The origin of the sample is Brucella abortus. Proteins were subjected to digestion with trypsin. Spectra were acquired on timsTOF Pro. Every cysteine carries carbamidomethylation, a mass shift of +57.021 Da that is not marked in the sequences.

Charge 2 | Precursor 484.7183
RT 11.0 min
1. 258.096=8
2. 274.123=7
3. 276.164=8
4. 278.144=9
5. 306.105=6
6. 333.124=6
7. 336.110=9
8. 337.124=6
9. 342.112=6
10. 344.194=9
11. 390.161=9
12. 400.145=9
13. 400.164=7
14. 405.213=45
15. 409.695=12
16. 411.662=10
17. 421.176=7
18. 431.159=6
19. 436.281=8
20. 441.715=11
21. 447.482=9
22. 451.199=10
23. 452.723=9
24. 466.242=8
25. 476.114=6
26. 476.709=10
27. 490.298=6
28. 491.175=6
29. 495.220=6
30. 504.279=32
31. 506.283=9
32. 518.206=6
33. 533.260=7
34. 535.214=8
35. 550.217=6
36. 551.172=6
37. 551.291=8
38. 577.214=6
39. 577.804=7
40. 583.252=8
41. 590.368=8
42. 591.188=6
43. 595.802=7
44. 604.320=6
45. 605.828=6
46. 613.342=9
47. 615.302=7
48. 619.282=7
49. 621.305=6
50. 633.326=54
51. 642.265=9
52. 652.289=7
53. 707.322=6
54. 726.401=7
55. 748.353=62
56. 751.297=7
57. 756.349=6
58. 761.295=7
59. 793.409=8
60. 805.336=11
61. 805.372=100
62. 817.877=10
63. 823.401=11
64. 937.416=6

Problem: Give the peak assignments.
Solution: y2 at 276.164, y3 at 405.213, y4 at 504.279, y5 at 633.326, y6 at 748.353, y7 at 805.372

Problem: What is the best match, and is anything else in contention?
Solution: YGDEVETR
P(correct): 0.99

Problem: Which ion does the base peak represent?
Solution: The m/z 805.372 peak is y7, meaning the last 7 residues (GDEVETR), charge 1+.

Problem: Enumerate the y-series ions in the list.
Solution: y2, y3, y4, y5, y6 and y7.